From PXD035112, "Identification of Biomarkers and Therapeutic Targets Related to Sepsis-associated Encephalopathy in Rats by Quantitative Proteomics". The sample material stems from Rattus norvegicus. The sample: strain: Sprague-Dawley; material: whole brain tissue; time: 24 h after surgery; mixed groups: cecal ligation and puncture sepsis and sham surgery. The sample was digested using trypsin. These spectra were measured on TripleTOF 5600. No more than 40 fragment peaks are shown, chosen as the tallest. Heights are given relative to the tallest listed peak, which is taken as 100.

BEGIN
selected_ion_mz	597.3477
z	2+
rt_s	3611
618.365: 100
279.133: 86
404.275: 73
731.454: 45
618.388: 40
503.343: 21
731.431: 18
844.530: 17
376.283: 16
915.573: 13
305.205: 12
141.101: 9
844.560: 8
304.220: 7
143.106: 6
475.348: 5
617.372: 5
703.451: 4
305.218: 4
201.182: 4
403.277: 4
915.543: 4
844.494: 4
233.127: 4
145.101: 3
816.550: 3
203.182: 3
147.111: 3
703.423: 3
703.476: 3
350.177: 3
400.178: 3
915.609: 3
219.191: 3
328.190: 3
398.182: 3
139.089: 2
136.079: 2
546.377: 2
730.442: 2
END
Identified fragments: 376.283 (a1), 404.275 (b1), 475.348 (a2), 503.343 (b2), 618.365 (b3), 731.454 (b4)
Potential peptides:
1. (itraq8)-VVDLC(cam)AGR (moderate)